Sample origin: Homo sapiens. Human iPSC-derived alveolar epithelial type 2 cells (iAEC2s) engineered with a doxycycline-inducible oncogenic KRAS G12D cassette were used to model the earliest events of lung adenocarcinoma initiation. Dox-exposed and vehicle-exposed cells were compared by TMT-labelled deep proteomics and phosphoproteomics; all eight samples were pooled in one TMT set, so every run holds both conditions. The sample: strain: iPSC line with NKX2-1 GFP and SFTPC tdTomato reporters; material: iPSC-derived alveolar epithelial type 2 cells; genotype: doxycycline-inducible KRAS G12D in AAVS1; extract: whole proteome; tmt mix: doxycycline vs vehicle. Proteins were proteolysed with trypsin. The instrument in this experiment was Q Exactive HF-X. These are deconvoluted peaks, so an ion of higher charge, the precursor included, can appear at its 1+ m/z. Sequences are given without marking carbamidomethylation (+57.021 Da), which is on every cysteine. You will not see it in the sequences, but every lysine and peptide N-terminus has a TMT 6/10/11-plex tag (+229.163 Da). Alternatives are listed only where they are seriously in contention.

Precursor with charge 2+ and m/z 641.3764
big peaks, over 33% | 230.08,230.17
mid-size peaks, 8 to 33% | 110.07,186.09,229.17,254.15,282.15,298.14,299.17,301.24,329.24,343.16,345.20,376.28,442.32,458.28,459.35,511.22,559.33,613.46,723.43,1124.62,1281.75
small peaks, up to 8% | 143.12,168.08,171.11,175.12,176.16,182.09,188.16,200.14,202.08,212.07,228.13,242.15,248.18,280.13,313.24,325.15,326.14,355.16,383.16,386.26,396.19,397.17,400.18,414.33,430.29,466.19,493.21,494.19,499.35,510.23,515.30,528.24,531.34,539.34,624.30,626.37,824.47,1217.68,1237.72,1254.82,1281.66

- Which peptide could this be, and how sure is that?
  DITPSYK
Chance of being right: 0.99
Not ruled out: none close

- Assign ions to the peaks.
  230.17: cleaved tag | 345.20: b1 | 376.28: y1 | 430.29: a2 | 458.28: b2 | 531.34: a3 | 539.34: y2 | 559.33: b3 | 626.37: y3 | 723.43: y4 | 824.47: y5 | 1281.75: parent